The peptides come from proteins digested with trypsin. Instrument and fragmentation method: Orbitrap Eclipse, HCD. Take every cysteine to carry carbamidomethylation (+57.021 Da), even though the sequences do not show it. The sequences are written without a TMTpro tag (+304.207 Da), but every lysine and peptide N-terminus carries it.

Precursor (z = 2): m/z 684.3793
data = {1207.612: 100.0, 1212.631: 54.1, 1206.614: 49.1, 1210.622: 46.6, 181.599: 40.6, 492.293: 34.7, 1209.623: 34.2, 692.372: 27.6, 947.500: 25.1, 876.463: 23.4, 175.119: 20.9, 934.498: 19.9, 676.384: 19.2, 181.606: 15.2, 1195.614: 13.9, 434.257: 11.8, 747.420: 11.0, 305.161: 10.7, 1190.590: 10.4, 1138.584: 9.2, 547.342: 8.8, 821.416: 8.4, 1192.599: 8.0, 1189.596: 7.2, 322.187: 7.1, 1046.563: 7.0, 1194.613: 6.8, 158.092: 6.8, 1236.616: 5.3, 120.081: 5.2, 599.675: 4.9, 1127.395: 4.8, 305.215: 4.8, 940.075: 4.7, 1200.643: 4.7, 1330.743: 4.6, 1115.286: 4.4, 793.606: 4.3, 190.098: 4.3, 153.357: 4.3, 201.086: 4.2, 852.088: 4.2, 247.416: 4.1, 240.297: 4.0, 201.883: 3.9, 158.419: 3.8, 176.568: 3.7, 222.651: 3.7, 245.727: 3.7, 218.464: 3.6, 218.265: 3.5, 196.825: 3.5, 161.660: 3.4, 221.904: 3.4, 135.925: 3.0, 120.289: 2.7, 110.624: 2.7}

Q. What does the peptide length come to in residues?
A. A total of 9 residues.

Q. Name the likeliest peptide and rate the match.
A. ELEAEAVFR (99%)

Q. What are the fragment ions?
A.
120.081 immonium F
158.092 y1-NH3
175.119 y1
305.161 y2-NH3
305.215 whole tag
322.187 y2
434.257 b1
492.293 y4
547.342 b2
676.384 b3
692.372 y6
747.420 b4
821.416 y7
876.463 b5
934.498 y8
947.500 b6
1046.563 b7